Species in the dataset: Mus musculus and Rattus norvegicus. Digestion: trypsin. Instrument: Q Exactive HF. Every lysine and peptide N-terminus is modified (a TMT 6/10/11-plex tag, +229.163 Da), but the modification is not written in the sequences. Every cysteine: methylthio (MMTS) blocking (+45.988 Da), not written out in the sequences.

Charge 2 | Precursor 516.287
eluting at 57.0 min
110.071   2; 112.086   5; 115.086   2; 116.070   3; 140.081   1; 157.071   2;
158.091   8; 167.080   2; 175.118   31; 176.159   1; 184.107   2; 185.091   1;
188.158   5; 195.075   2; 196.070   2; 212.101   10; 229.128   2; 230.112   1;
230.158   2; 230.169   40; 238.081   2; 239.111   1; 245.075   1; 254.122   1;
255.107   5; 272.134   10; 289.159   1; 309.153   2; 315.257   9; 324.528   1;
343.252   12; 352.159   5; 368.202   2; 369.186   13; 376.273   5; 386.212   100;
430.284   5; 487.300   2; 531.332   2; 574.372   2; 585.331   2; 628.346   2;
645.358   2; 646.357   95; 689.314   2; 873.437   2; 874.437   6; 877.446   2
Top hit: ISTDPNR, probability 99%
Modifications: only the fixed ones
Formula: C40[13C]4H75N12[15N]O15
Backbone bonds with an ion: 6 of 6
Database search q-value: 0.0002
Order not fixed by the main ion series: none
Annotation:
110.071   2 [?]; 112.086   5 [Imm-R-NH3]; 115.086   2 [?]; 116.070   3 [?]; 140.081   1 [?]; 157.071   2 [?];
158.091   8 [y1-NH3]; 167.080   2 [?]; 175.118   31 [y1]; 176.159   1 [?]; 184.107   2 [internal-PN-CO]; 185.091   1 [?];
188.158   5 [?]; 195.075   2 [?]; 196.070   2 [?]; 212.101   10 [internal-PN]; 229.128   2 [?]; 230.112   1 [?];
230.158   2 [?]; 230.169   40 [cleaved tag]; 238.081   2 [?]; 239.111   1 [?]; 245.075   1 [?]; 254.122   1 [?];
255.107   5 [?]; 272.134   10 [y2-NH3]; 289.159   1 [y2]; 309.153   2 [?]; 315.257   9 [a1]; 324.528   1 [?];
343.252   12 [b1]; 352.159   5 [?]; 368.202   2 [y3-H2O]; 369.186   13 [y3-NH3]; 376.273   5 [?]; 386.212   100 [y3];
430.284   5 [b2]; 487.300   2 [?]; 531.332   2 [b3]; 574.372   2 [?]; 585.331   2 [?]; 628.346   2 [b4-H2O];
645.358   2 [?]; 646.357   95 [b4]; 689.314   2 [y6]; 873.437   2 [?]; 874.437   6 [?]; 877.446   2 [?]